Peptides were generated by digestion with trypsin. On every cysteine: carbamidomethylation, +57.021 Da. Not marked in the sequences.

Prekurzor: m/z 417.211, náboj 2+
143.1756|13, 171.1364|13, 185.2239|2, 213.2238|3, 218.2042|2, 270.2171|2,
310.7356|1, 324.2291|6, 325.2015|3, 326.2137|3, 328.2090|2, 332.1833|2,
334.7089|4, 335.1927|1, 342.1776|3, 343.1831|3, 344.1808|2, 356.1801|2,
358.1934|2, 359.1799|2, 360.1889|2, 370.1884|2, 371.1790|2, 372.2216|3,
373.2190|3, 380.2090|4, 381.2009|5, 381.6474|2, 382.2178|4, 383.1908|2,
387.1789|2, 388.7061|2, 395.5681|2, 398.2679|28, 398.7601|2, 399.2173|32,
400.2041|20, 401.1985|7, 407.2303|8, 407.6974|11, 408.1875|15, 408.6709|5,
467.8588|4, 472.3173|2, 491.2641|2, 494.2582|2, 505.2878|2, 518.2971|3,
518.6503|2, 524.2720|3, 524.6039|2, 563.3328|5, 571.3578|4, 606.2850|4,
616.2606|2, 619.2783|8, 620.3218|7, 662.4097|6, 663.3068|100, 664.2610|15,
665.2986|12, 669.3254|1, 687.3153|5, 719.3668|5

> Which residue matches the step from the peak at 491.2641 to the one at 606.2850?
That is a gap of 115.0209, so it matches aspartate (D) (residue mass 115.0269).

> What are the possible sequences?
GLGDCLAK
Certainty: near certain, 99%

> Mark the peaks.
388.7061: y(7)^2
491.2641: y(4)
606.2850: y(5)
616.2606: b(6)
663.3068: y(6)
669.3254: b(7)-18
687.3153: b(7)

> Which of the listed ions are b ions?
b6 and b7.

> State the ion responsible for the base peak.
That peak, m/z 663.3068, is y(6): the last 6 residues (GDCLAK), charge 1+.

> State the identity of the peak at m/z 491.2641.
The ion y(4) accounts for m/z 491.2641: the last 4 residues (CLAK), charge 1+.

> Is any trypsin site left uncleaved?
No site was missed.